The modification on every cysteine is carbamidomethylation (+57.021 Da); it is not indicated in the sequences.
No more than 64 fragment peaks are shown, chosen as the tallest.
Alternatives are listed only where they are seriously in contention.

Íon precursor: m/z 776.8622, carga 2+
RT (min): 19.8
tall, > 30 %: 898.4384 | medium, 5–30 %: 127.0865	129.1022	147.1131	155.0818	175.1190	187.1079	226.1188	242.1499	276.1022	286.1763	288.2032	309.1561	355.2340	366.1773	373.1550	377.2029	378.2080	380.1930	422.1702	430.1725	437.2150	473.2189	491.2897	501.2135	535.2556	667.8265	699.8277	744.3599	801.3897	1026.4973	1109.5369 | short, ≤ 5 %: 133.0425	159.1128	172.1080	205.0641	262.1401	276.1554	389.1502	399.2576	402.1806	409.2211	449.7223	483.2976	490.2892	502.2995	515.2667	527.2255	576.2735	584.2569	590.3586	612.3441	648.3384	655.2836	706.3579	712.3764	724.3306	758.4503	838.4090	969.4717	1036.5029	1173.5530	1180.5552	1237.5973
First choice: [+26.0157]-GAPGAM[+15.9949]GAPGPAGATGDR (0.90)
Mods: an acetaldehyde adduct on the N-terminus and oxidation on M6; Monoisotopic mass: 1551.7100 Da; Precursor error: -0.1 ppm; Backbone bonds with an ion: 10 of 17; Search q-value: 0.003; Protein match: Collagen alpha-2(I) chain (COL1A2, O46392); Organism: Canis lupus; Residues whose order the peaks leave open: G1-A2, P3-G4, P11-A12, G13-D17
Peaks accounted for: 898.4384 y10, 699.8277 y16^2, 501.2135 internal PGAM[+15.9949]GA, 1026.4973 y12, 226.1188 internal APG, 373.1550 internal PGAM[+15.9949], 155.0818 b2, 175.1190 y1, 309.1561 b4, 430.1725 internal PGAM[+15.9949]G, 667.8265 y16-64^2, 1109.5369 y13-64, 380.1930 b5, 276.1022 internal GAM[+15.9949], 744.3599 y8, 801.3897 y9, 127.0865 a2, 969.4717 y11, 655.2836 b8, 1237.5973 y15-64, 449.7223 y10^2, 584.2569 b7, 205.0641 internal M[+15.9949]G, 527.2255 b6, 576.2735 y6

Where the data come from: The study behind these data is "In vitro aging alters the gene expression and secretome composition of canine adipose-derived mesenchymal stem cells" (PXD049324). The sample material stems from Canis lupus familiaris. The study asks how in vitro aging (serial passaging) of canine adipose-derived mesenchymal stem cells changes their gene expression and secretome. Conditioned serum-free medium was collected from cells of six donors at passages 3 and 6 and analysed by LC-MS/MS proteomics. Recorded for this sample: strain: adipose-derived mesenchymal stem cells; material: secretome (conditioned culture medium); health: healthy donor; medium: serum-free DMEM low glucose, 48 h; extract: TCA/deoxycholate protein precipitation, trypsin digest. Protein digestion was performed with trypsin. MS/MS acquired on Q Exactive Plus.